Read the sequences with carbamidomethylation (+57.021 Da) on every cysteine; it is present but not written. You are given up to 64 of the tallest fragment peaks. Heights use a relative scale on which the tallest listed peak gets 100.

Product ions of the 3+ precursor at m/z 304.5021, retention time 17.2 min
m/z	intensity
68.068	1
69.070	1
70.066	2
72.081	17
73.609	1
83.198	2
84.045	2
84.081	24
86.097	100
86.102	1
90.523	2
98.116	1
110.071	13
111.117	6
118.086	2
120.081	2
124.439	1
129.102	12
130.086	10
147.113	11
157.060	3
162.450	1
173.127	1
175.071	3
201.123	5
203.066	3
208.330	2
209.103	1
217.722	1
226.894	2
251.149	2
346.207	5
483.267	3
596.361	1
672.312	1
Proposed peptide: LSDLHAQK (confident)
Modifications: none; Theoretical neutral mass: 910.4872 Da
Assigned peaks:
86.10  immonium L/I
84.08  immonium K-NH3
110.07  immonium H
129.10  y1-H2O+
147.11  y1+
130.09  y1-NH3+
201.12  b2+
346.21  y3+
175.07  internal-SD-CO
203.07  internal-SD
483.27  y4+
84.05  immonium Q-NH3
251.15  internal-LH
209.10  internal-HA
173.13  a2+
596.36  y5+

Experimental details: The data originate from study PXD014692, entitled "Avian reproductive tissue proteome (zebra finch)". Derived from Taeniopygia guttata. Sample details: run type: fraction series; extract: RIPA buffer protein extract, SDS-PAGE in-gel tryptic digest. The protease here was trypsin. Acquisition: HCD on Q Exactive.